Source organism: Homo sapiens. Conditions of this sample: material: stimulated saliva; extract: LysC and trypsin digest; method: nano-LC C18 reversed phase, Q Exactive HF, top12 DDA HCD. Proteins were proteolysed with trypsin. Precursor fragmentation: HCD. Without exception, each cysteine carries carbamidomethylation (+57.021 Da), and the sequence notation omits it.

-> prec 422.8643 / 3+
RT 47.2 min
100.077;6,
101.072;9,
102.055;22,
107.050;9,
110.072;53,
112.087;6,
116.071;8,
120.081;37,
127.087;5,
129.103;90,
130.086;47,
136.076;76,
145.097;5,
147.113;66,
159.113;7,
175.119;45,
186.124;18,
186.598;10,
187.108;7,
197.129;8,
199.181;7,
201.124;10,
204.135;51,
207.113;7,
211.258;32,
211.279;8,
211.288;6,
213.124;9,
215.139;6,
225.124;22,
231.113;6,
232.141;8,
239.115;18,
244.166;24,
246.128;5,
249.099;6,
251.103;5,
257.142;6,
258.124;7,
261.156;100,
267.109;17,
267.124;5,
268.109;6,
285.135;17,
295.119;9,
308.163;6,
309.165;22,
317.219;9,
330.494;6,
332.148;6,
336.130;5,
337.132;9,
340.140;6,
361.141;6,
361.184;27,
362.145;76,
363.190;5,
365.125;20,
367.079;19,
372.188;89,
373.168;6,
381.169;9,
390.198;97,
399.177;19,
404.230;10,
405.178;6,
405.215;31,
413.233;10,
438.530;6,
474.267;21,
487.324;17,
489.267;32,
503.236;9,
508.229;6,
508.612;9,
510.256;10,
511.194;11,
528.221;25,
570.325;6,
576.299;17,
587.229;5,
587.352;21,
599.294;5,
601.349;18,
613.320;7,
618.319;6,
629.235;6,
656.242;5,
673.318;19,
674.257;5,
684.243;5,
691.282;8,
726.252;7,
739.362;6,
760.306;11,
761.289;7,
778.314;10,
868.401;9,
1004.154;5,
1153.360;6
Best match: NFHQ[Deamidated]YSVEGGK
Assignment confidence: near certain
PTMs: deamidation on Q4; Molecular formula: C56H79N15O19; Calculated monoisotopic mass: 1265.5677 Da; Mass error: +2.7 ppm; Intensity explained: 57%; Organism: Homo sapiens
Matched peaks:
102.055	E immonium
110.072	H immonium
120.081	F immonium
129.103	y1-H2O
130.086	y1-NH3
136.076	Y immonium
147.113	y1
186.124	y2-H2O
186.598	y4-H2O^2
187.108	y2-NH3
204.135	y2
239.115	HQ[Deamidated]-CO internal
251.103	YS internal
257.142	FH-CO internal
261.156	y3
267.109	HQ[Deamidated] internal
285.135	FH internal
372.188	y4-H2O
373.168	y4-NH3
381.169	b3-H2O
390.198	y4
399.177	b3
489.267	y5
503.236	y9^2
511.194	b4-NH3
528.221	b4
576.299	y6
674.257	b5-NH3
691.282	b5
739.362	y7
760.306	b6-H2O
761.289	b6-NH3
778.314	b6
868.401	y8